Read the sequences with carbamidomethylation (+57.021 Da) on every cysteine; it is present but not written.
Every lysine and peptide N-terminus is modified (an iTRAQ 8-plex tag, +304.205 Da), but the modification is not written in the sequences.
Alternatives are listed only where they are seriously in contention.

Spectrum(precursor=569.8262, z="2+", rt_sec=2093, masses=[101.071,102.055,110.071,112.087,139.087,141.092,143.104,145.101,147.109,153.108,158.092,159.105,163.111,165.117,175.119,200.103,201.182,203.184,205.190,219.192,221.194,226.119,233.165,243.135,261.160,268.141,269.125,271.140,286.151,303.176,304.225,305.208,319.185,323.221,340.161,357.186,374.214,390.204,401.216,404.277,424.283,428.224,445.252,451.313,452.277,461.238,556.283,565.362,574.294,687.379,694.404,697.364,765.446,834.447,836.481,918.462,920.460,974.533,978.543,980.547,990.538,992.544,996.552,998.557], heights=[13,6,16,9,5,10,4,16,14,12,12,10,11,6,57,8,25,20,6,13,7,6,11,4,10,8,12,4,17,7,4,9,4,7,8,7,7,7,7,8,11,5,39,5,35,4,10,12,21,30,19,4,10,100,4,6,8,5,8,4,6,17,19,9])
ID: FIEAAQR
How sure: very strong, 99%
Mods: only the fixed ones
Molecular formula: C44[13C]7H83N14[15N]O14
Matched intensity: 41%
Bonds covered: 6 of 6
Residues the ladder does not order: none
Fragment ions: y1 (175.119) | y2 (303.176) | y3 (374.214) | y4 (445.252) | y5 (574.294) | y6 (687.379) | b1 (452.277) | b2 (565.362) | b3 (694.404) | b4 (765.446) | b5 (836.481) | y1-NH3 (158.092) | y2-NH3 (286.151) | y3-NH3 (357.186) | y4-NH3 (428.224) | y5-H2O (556.283) | a1 (424.283) | AAQ internal (271.140) | immonium Q (101.071) | immonium E (102.055) | immonium R-NH3 (112.087)

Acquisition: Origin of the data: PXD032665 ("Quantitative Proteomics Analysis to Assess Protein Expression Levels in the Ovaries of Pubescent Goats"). Sample source (organism): Capra hircus. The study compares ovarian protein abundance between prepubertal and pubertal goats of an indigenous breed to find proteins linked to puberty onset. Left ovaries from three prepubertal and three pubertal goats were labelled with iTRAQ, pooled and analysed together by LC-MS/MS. Conditions of this sample: strain: Anhui white goat; material: ovary; itraq mix: prepubertal and pubertal ovaries. The peptides come from proteins digested with trypsin. Instrument for these spectra: Q Exactive HF.